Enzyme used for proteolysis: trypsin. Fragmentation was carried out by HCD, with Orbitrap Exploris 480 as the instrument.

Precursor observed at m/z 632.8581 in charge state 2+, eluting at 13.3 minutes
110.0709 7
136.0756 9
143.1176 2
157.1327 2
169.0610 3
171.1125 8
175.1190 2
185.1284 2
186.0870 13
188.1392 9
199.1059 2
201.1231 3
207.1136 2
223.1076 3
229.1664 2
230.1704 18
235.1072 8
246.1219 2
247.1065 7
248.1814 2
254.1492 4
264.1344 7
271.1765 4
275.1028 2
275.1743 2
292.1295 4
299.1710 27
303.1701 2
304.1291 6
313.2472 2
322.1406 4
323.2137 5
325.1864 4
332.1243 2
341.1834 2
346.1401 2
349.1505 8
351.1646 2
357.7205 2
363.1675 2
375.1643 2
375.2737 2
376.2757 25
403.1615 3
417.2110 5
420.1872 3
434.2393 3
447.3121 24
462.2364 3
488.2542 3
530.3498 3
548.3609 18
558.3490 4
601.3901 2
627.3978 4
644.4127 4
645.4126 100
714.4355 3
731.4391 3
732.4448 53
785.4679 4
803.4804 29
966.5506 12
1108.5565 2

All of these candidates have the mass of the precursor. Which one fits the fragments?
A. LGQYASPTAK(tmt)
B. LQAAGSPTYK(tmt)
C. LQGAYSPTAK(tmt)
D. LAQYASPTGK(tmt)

Result: A, LGQYASPTAK(tmt). Tally of matched b and y ions: 10 for A, 1 for B, 7 for C and 2 for D.

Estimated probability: 99%
Peak assignments: Imm-Y = 136.0756 | a2+ = 143.1176 | b2+ = 171.1125 | GQ internal = 186.0870 | PT internal = 199.1059 | YA-CO internal = 207.1136 | whole tag = 230.1704 | YA internal = 235.1072 | QY-CO internal = 264.1344 | a3+ = 271.1765 | QY internal = 292.1295 | b3+ = 299.1710 | YAS-H2O internal = 304.1291 | YAS internal = 322.1406 | GQY internal = 349.1505 | y5-H2O++ = 357.7205 | QYA internal = 363.1675 | y1+ = 376.2757 | GQYA internal = 420.1872 | a4+ = 434.2393 | y2+ = 447.3121 | b4+ = 462.2364 | y3-H2O+ = 530.3498 | y3+ = 548.3609 | y4-H2O+ = 627.3978 | y4+ = 645.4126 | y5-H2O+ = 714.4355 | y5+ = 732.4448 | y6-H2O+ = 785.4679 | y6+ = 803.4804 | y7+ = 966.5506